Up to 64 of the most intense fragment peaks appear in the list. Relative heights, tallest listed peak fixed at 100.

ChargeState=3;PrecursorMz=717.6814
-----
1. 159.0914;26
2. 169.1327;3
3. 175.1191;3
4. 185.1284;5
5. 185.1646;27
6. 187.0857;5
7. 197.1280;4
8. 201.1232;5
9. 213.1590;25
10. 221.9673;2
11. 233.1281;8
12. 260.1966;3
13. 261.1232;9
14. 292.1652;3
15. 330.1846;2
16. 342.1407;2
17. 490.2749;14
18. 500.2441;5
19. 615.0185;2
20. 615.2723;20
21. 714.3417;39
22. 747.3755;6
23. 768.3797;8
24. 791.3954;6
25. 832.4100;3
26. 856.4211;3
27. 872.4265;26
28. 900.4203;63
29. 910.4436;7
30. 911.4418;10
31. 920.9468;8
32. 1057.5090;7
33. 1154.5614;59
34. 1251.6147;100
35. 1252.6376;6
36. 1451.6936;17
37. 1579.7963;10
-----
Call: RIDDDVWPPFYEQPFAR
Estimated confidence: near certain
Mods: none
Chemical formula: C101H139N25O28
Precursor mass error: +0.1 ppm
Backbone bonds with an ion: 10 of 16
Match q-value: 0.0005
Source protein: DUF6298 domain-containing protein (Fjoh_4090, A5FCG5)
Observed mass: 2150.022 Da
Order taken from the database: R1-D4, E12-Q13, P14-A16
Fragment ions:
159.0914 → Imm-W
175.1191 → y1
490.2749 → y4
500.2441 → b4
615.2723 → b5
714.3417 → b6
747.3755 → y6
872.4265 → a7
900.4203 → b7
910.4436 → y7
1057.5090 → y8
1154.5614 → y9
1251.6147 → y10

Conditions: Organism: Flavobacterium johnsoniae. Sample details: strain: CJ1827 (streptomycin-resistant derivative of ATCC 17061); material: cell lysate; medium: Casitone Yeast Extract (CYE); extract: anti-GFP co-immunoprecipitation after DSSO cross-linking. Digestion of the proteins employed trypsin. Acquisition was done on Q Exactive Plus. Charge deconvolution was applied to those fragments whose charge was readable.